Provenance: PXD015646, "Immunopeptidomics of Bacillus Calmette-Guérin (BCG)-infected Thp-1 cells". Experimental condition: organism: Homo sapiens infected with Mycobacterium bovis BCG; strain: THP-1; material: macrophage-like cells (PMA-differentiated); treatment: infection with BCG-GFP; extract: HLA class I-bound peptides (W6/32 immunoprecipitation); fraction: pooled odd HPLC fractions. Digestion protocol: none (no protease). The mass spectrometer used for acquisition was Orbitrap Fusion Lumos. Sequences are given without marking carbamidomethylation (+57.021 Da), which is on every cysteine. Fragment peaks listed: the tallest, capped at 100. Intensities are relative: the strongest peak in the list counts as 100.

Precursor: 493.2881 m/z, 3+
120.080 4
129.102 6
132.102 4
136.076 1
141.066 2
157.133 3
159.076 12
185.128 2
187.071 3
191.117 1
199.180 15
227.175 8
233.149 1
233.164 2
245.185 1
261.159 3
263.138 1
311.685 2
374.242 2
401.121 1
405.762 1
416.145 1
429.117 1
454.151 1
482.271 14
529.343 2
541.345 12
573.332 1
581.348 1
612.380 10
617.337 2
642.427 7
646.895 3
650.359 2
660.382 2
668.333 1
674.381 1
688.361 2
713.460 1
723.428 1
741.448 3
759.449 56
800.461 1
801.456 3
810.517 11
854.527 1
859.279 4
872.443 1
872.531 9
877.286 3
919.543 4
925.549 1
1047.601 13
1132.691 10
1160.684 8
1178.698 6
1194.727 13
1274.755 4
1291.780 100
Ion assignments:
132.10 y1
245.19 y2
529.34 y4
642.43 y5
713.46 y6
810.52 y7
405.76 y7^2
925.55 y8
1194.73 y10
1291.78 y11
187.07 b2
668.33 b6
617.34 b11^2
227.18 y2-H2O
1274.76 y11-NH3
159.08 a2
157.13 int. AL-CO
185.13 int. AL
482.27 int. PLRD
650.36 int. PLRDPA
Possible peptides:
1) DAPLRDPALRQLL, very strong, 99%
Modifications: none | Elemental formula: C65H112N20O19 | Precursor error: +0.8 ppm | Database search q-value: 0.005 | Neutral mass: 1476.842 Da | Order not fixed by the main ion series: D1-A2, L4-R5, R10-Q11